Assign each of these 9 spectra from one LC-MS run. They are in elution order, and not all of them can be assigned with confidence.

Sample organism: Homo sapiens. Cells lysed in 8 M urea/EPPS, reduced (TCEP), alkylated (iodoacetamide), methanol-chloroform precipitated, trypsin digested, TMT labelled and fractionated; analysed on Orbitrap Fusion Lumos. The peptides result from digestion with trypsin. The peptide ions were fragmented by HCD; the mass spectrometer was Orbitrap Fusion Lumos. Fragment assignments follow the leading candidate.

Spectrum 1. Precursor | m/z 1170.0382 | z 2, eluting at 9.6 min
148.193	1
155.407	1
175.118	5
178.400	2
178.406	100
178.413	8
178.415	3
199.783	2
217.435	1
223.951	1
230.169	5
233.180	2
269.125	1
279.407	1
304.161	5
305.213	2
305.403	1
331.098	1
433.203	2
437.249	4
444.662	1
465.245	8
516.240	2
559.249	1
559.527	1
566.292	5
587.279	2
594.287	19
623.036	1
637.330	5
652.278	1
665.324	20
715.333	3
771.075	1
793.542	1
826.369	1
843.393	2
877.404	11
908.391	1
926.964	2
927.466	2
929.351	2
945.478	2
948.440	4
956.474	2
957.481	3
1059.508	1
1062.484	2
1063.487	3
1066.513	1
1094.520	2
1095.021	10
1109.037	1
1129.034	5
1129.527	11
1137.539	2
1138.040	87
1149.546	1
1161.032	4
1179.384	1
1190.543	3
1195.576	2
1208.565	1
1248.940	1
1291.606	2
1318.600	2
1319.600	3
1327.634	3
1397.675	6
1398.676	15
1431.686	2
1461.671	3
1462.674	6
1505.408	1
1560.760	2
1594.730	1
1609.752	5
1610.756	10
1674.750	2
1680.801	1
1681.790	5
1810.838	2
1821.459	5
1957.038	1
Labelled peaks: 175.118 [y(1)]; 304.161 [y(2)]; 305.213 [intact tag]; 433.203 [y(3)]; 437.249 [a(1)]; 465.245 [b(1)]; 516.240 [y(4)-CH4SO]; 566.292 [a(2)]; 587.279 [y(5)-CH4SO]; 594.287 [b(2)]; 637.330 [a(3)]; 665.324 [b(3)]; 877.404 [b(5)]; 948.440 [b(6)]; 1062.484 [b(7)]; 1161.032 [prec-H2O++]; 1190.543 [b(8)]; 1318.600 [b(9)]; 1319.600 [b(9) isotope]; 1431.686 [b(10)]; 1674.750 [y(14)]
Proposed sequence: [+304.2071]-C[+57.0215]EAPDANQQLQQ[+0.9840]AM[+15.9949]EER, tentative, 40%; or [+304.2071]-C[+57.0215]EAPDANQQLQ[+0.9840]QAM[+15.9949]EER, speculative, 30%; or [+304.2071]-C[+57.0215]EAPDANQQLQQAM[+15.9949]EER as its M+1 isotope, speculative, 25%
Source protein: Golgin subfamily A member 2 (GOLGA2, Q08379)
Protein positions: 356-372
Protein's organism: Homo sapiens
Precursor neutral mass: 2338.062 Da

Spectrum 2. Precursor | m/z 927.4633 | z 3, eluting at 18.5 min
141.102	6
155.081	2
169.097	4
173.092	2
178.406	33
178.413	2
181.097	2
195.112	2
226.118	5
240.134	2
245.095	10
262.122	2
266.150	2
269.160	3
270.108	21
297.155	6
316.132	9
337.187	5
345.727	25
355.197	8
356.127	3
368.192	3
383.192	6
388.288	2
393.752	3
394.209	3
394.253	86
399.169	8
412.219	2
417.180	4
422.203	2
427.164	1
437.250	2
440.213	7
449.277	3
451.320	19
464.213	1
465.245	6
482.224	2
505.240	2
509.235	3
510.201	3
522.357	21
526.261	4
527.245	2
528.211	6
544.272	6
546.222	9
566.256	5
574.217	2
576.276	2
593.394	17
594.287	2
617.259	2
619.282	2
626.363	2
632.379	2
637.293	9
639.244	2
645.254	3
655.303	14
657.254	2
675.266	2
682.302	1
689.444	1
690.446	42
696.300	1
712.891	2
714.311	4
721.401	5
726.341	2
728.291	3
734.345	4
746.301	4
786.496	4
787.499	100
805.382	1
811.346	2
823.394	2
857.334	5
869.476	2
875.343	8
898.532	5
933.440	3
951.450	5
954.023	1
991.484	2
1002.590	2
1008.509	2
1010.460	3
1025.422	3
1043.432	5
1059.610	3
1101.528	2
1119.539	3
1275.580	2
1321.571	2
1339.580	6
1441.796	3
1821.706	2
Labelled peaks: 141.102 [PA-CO internal]; 155.081 [PG internal]; 169.097 [PA internal]; 173.092 [a(2)]; 195.112 [PP internal]; 226.118 [QP internal]; 240.134 [APA internal]; 245.095 [PM[+15.9949] internal]; 266.150 [PAP internal]; 270.108 [PGD internal]; 297.155 [APAG internal]; 316.132 [PM[+15.9949]A internal]; 337.187 [PAPA internal]; 345.727 [y(4)++]; 383.192 [PGDL internal]; 394.209 [QPPA internal]; 394.253 [y(5)++]; 417.180 [PM[+15.9949]AT internal]; 440.213 [PGDLG internal]; 451.320 [y(1)]; 465.245 [PAPAGA internal]; 522.357 [y(2)]; 527.245 [PGDLGS internal]; 546.222 [a(5)]; 574.217 [b(5)]; 593.394 [y(3)]; 617.259 [a(6)]; 645.254 [b(6)]; 682.302 [b(7)-CH4SO]; 690.446 [y(4)]; 712.891 [y(12)-NH3++]; 721.401 [y(12)++]; 728.291 [b(7)-H2O]; 746.301 [b(7)]; 787.499 [y(5)]; 811.346 [b(8)-CH4SO]; 857.334 [b(8)-H2O]; 869.476 [y(16)++]; 875.343 [b(8)]; 898.532 [y(6)-NH3]; 1002.590 [y(7)]; 1025.422 [b(10)-H2O]; 1043.432 [b(10)]; 1059.610 [y(8)]; 1275.580 [b(14)-CH4SO]; 1321.571 [b(14)-H2O]; 1339.580 [b(14)]; 1441.796 [y(12)]
Proposed sequence: AEEPM[+15.9949]ATEPAPAGAPGDLGSQPPAAK[+304.2071], good, 95%
PTMs: oxidation on M5 and a TMTpro tag on K26
Explained intensity: 72%
Bonds covered: 13 of 25
Source protein: Clustered mitochondria protein homolog (CLUH, O75153)
Protein positions: 1276-1301
Protein's organism: Homo sapiens
Precursor neutral mass: 2779.368 Da

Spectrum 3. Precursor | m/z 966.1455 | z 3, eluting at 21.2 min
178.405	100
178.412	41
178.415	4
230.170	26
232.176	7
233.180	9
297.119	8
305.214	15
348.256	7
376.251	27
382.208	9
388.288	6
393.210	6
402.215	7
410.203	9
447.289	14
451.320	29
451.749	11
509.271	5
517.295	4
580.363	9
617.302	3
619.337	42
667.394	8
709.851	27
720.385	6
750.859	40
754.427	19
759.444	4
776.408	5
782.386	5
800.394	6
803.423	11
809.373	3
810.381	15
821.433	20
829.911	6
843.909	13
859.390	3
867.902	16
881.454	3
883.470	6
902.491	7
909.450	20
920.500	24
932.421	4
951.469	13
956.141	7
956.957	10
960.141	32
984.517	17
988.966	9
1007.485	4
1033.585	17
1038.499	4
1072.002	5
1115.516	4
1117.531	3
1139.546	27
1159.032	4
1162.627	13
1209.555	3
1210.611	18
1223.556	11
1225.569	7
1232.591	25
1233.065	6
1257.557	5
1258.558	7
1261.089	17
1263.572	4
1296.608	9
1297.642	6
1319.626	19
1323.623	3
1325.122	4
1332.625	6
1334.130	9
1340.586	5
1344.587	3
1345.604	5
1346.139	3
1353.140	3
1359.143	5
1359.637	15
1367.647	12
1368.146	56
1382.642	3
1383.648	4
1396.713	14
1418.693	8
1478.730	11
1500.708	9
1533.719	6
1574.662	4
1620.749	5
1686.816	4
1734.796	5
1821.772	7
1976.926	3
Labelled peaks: 305.214 [intact tag]; 348.256 [a(1)]; 376.251 [b(1)]; 447.289 [b(2)]; 451.320 [y(1)]; 580.363 [y(2)]; 619.337 [b(4)]; 667.394 [y(3)]; 720.385 [b(5)]; 754.427 [y(4)]; 803.423 [b(6)-H2O]; 821.433 [b(6)]; 859.390 [y(13)-NH3++]; 867.902 [y(13)++]; 883.470 [y(5)]; 902.491 [b(7)-H2O]; 920.500 [b(7)]; 932.421 [y(14)++]; 960.141 [prec-H2O+++]; 984.517 [y(6)]; 988.966 [y(15)++]; 1033.585 [b(8)]; 1038.499 [y(16)++]; 1139.546 [y(18)++]; 1162.627 [b(9)]; 1210.611 [y(8)]; 1225.569 [y(20)++]; 1261.089 [y(21)++]; 1297.642 [y(9)]; 1396.713 [y(10)]; 1500.708 [b(12)]; 1533.719 [y(11)]; 1620.749 [y(12)]; 1686.816 [b(14)]; 1734.796 [y(13)]; 1976.926 [y(15)]
Proposed sequence: [+304.2071]-AAGDTTVIENSDVSPETESSEK[+304.2071], carrying a sodium ion in place of a proton (+21.982 Da) at an undetermined site, good, 90%
Source protein: Kinectin (KTN1, Q86UP2)
Protein positions: 1300-1321
Protein's organism: Homo sapiens
Precursor neutral mass: 2895.415 Da

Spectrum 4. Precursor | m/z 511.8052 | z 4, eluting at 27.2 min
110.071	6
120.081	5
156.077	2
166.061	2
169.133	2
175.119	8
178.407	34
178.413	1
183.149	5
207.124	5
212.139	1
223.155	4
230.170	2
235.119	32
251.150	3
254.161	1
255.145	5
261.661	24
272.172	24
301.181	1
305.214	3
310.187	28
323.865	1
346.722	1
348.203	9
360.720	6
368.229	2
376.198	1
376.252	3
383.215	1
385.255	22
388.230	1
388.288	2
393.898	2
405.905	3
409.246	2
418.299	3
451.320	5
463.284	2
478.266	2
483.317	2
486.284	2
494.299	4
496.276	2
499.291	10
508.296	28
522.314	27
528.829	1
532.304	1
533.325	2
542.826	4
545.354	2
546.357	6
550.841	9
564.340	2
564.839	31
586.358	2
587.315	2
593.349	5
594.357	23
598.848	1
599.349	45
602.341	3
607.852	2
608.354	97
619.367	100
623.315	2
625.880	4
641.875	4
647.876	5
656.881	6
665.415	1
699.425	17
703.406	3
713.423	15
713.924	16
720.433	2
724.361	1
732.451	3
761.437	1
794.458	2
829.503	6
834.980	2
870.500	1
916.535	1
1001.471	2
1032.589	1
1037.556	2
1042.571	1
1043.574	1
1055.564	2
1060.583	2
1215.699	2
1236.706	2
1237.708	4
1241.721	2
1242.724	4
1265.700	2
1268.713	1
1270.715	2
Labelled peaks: 110.071 [imm(H)]; 175.119 [y(1)]; 207.124 [PH-CO internal]; 223.155 [HI-CO internal]; 235.119 [PH internal]; 251.150 [HI internal]; 254.161 [y(2)-H2O]; 255.145 [y(2)-NH3]; 261.661 [y(4)++]; 272.172 [y(2)]; 305.214 [intact tag]; 310.187 [y(5)++]; 348.203 [IPH internal]; 360.720 [b(4)++]; 368.229 [y(3)-NH3]; 376.252 [b(1)]; 385.255 [y(3)]; 409.246 [b(5)++]; 463.284 [b(2)]; 494.299 [y(13)+++]; 496.276 [PPTLS internal]; 499.291 [b(7)-H2O++]; 508.296 [b(7)++]; 522.314 [y(4)]; 564.839 [b(8)++]; 599.349 [b(9)-H2O++]; 602.341 [y(5)-NH3]; 608.354 [b(9)++]; 619.367 [y(5)]; 647.876 [b(10)-H2O++]; 656.881 [b(10)++]; 703.406 [b(4)-NH3]; 713.423 [b(11)++]; 713.924 [b(11)++ isotope]; 720.433 [b(4)]; 732.451 [y(6)]; 829.503 [y(7)]; 834.980 [y(15)++]; 916.535 [y(8)]; 1215.699 [b(9)]
Proposed sequence: [+304.2071]-ASTRPPTLSPIPHIPR, firm, 99%
PTMs: a TMTpro tag on the N-terminus
Explained intensity: 75%
Bonds covered: 14 of 15
Source protein: Retinoblastoma-associated protein (RB1, P06400)
Protein positions: 772-787
Protein's organism: Homo sapiens
Precursor neutral mass: 2043.192 Da
Cleavage: one end was not made by the enzyme

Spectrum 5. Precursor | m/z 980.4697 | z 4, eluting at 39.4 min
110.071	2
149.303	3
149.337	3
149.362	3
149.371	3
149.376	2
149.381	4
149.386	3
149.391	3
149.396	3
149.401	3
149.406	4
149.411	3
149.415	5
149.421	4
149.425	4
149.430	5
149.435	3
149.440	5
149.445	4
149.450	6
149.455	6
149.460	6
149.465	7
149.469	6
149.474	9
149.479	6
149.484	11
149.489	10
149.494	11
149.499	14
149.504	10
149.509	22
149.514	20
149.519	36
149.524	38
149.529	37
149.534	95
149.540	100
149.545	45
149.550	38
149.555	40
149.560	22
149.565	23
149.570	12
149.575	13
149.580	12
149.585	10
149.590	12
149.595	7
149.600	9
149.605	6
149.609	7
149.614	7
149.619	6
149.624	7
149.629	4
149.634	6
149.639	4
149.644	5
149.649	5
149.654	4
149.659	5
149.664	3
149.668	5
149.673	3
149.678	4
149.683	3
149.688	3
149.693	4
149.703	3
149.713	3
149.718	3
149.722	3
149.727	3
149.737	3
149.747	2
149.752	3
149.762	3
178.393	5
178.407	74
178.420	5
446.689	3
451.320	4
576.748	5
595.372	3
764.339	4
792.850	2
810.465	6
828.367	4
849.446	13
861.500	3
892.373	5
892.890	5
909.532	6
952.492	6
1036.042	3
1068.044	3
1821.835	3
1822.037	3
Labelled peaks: 110.071 [imm(H)]; 446.689 [b(4)++]; 451.320 [y(1)]; 576.748 [b(6)++]; 595.372 [y(3)]; 764.339 [b(9)++]; 792.850 [b(10)++]; 810.465 [y(5)]; 828.367 [b(11)++]; 892.373 [b(4)]; 892.890 [b(12)++]; 909.532 [y(6)]; 1036.042 [y(17)-CH4SO++]; 1068.044 [y(17)++]
Proposed sequence: [+304.2071]-C[+57.0215]C[+57.0215]NH[+15.9949]PYLFDGAEPGPPYTTDM[+15.9949]HLVTNSGK[+304.2071], speculative, 30%; or [+304.2071]-C[+57.0215]C[+57.0215]NH[+15.9949]PYLFDGAEP[+15.9949]GPPYTTDMHLVTNSGK[+304.2071], speculative, 5%
Precursor neutral mass: 3917.850 Da

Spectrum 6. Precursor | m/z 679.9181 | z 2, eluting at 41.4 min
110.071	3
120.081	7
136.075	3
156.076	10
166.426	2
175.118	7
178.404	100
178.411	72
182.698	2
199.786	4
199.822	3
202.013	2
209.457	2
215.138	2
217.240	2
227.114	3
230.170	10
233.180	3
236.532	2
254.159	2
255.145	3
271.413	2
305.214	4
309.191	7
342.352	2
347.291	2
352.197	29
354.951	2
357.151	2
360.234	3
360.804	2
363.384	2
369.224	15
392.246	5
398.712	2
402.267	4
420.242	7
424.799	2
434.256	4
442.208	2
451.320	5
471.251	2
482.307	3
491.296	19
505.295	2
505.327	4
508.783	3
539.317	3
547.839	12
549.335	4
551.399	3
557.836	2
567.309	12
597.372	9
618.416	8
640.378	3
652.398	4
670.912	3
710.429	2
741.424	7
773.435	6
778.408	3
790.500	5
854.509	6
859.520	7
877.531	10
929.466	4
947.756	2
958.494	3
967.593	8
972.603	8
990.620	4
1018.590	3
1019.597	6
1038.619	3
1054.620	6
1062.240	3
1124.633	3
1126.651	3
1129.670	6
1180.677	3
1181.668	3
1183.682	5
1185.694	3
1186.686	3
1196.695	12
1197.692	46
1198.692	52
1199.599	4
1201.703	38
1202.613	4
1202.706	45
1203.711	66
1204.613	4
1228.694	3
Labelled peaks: 175.118 [y(1)]; 254.159 [y(2)-H2O]; 255.145 [y(2)-NH3]; 305.214 [intact tag]; 352.197 [y(3)-NH3]; 369.224 [y(3)]; 392.246 [b(1)]; 482.307 [y(4)]; 505.327 [b(2)]; 618.416 [b(3)]; 640.378 [y(6)]; 670.912 [prec-H2O++]; 741.424 [y(7)]; 790.500 [b(5)]; 854.509 [y(8)]; 859.520 [b(6)-H2O]; 877.531 [b(6)]; 967.593 [y(9)]; 972.603 [b(7)-H2O]; 990.620 [b(7)]
Proposed sequence: [+304.2071]-SLLTASLPPR, firm, 99%
PTMs: a TMTpro tag on the N-terminus
Explained intensity: 17%
Bonds covered: 8 of 9
Source protein: Integrator complex subunit 1 (INTS1, Q8N201)
Protein positions: 1306-1315
Protein's organism: Homo sapiens
Precursor neutral mass: 1357.822 Da
Cleavage: one end was not made by the enzyme

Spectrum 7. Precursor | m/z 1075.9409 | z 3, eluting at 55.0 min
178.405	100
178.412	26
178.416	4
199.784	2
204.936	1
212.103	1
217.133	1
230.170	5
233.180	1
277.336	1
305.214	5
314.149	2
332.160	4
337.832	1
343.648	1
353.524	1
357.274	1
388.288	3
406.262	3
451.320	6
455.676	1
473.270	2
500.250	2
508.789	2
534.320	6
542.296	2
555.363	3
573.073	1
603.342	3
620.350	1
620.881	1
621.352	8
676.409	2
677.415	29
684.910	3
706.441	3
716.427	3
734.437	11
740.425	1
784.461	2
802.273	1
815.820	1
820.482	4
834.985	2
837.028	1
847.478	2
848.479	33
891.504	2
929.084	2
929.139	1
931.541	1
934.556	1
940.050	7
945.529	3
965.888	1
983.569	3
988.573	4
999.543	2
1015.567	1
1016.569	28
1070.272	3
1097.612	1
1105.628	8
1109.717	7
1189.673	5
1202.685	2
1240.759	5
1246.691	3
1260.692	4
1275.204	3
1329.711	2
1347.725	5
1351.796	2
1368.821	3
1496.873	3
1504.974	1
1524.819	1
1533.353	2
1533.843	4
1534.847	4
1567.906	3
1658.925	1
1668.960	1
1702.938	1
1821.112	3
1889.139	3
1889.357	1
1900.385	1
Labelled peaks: 212.103 [NP internal]; 305.214 [intact tag]; 314.149 [PFS-H2O internal]; 332.160 [PFS internal]; 406.262 [b(1)]; 451.320 [y(1)]; 500.250 [PAPFS internal]; 534.320 [b(2)]; 542.296 [PFSPL internal]; 555.363 [y(4)++]; 603.342 [b(3)-H2O]; 620.881 [y(5)++]; 621.352 [b(3)]; 677.415 [y(3)]; 684.910 [y(6)++]; 706.441 [a(4)]; 716.427 [b(4)-H2O]; 734.437 [b(4)]; 740.425 [y(7)-NH3++]; 784.461 [y(8)++]; 820.482 [a(5)]; 834.985 [y(9)++]; 848.479 [b(5)]; 931.541 [y(11)-NH3++]; 940.050 [y(11)++]; 945.529 [b(6)]; 983.569 [y(12)++]; 988.573 [a(7)]; 999.543 [b(7)-NH3]; 1016.569 [b(7)]; 1070.272 [prec-NH3+++]; 1105.628 [y(14)++]; 1109.717 [y(4)]; 1189.673 [y(16)++]; 1240.759 [y(5)]; 1246.691 [y(17)++]; 1260.692 [b(9)]; 1275.204 [b(18)++]; 1329.711 [b(10)-H2O]; 1347.725 [b(10)]; 1351.796 [y(6)-NH3]; 1368.821 [y(6)]; 1496.873 [y(7)]; 1567.906 [y(8)]; 1668.960 [y(9)]
Proposed sequence: [+304.2071]-TQSLNPAPFSPLTAQQMK[+304.2071]PEK[+304.2071], firm, 99%
PTMs: a TMTpro tag on the N-terminus, a TMTpro tag on K18 and a TMTpro tag on K21
Explained intensity: 55%
Bonds covered: 17 of 20
Source protein: Afadin (AFDN, P55196)
Protein positions: 1446-1466
Protein's organism: Homo sapiens
Precursor neutral mass: 3224.801 Da

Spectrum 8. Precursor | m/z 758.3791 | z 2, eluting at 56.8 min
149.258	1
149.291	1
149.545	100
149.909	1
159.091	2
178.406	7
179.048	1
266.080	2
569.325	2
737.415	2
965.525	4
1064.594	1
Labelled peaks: 159.091 [imm(W)]; 179.048 [y(1)]; 266.080 [y(2)]; 569.325 [b(2)]; 737.415 [b(4)]; 965.525 [b(6)]; 1064.594 [b(7)]
Proposed sequence: [+304.2071]-YTPAIDVWSC[+57.0215], good, 90%
PTMs: a TMTpro tag on the N-terminus and carbamidomethylation on C10
Explained intensity: 10%
Bonds covered: 6 of 9
Precursor neutral mass: 1514.744 Da
Cleavage: one end was not made by the enzyme

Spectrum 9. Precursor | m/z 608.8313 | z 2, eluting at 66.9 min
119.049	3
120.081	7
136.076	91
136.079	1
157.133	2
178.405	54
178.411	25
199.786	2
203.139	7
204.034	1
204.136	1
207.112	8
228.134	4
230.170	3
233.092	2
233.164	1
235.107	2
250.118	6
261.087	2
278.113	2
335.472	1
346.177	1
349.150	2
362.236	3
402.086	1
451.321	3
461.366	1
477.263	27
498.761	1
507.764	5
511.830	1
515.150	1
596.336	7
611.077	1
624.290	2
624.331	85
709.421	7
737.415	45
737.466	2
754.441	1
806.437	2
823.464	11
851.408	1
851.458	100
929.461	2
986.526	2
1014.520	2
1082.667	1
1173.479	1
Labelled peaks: 120.081 [imm(F)]; 136.076 [imm(Y)]; 203.139 [y(2)]; 207.112 [YA-CO internal]; 228.134 [LN internal]; 235.107 [YA internal]; 250.118 [NY-CO internal]; 278.113 [NY internal]; 349.150 [NYA internal]; 362.236 [b(1)]; 477.263 [b(2)]; 596.336 [a(3)]; 624.331 [b(3)]; 709.421 [a(4)]; 737.415 [b(4)]; 823.464 [a(5)]; 851.458 [b(5)]; 986.526 [a(6)]; 1014.520 [b(6)]
Proposed sequence: [+304.2071]-GDFLNYAL, firm, 98%
PTMs: a TMTpro tag on the N-terminus
Explained intensity: 77%
Bonds covered: 6 of 7
Source protein: E3 ubiquitin-protein ligase UBR5 (UBR5, O95071)
Protein positions: 1915-1922
Protein's organism: Homo sapiens
Precursor neutral mass: 1215.648 Da
Cleavage: one end was not made by the enzyme